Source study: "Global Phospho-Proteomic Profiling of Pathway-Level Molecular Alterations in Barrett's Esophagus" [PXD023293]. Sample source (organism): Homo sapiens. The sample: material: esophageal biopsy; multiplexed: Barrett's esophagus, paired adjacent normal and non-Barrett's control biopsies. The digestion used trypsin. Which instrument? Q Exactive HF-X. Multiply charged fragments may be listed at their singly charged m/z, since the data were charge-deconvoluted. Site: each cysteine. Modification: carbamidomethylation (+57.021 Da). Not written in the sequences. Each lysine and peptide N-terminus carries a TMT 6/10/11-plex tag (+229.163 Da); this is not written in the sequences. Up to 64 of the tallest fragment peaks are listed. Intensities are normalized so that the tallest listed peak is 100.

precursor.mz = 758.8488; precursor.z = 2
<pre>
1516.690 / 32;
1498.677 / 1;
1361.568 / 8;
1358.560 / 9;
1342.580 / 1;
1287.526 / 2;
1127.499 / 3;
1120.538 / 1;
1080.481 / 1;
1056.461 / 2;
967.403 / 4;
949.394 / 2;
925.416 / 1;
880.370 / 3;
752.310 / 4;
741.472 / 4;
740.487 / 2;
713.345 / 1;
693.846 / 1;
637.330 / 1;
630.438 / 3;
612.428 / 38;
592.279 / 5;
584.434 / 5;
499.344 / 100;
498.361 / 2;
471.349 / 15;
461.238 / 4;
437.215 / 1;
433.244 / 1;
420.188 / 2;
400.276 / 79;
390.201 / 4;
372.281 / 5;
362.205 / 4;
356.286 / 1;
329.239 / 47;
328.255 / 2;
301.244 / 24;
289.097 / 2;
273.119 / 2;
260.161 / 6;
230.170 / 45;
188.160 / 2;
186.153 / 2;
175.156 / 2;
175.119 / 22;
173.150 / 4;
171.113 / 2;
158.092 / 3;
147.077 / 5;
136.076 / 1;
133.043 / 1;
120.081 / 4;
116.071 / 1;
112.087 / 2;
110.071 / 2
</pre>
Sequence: CAMCQSIFDR (prob. 0.90)
Molecular formula: C59[13C]4H102N17[15N]O19S3; Calculated monoisotopic mass: 1515.6835 Da; Error: -0.3 ppm; Bonds covered: 8 of 9; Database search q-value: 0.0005; Protein: Serine protease inhibitor Kazal-type 5 (SPINK5, Q9NQ38); Location: 882-891; Protein's organism: Homo sapiens; Residues whose order the peaks leave open: F8-D9
Peak annotations:
112.087,imm. R-17
120.081,imm. F
133.043,imm. C(cam)
158.092,y(1)-17
175.119,y(1)
230.170,tag ion
273.119,y(2)-17
362.205,a(1)
390.201,b(1)
420.188,y(3)-17
433.244,a(2)
437.215,y(3)
461.238,b(2)
592.279,b(3)
637.330,y(5)
752.310,b(4)
880.370,b(5)
925.416,y(7)
949.394,b(6)-18
967.403,b(6)
1056.461,y(8)
1080.481,b(7)
1127.499,y(9)
1342.580,b(9)
1516.690,precursor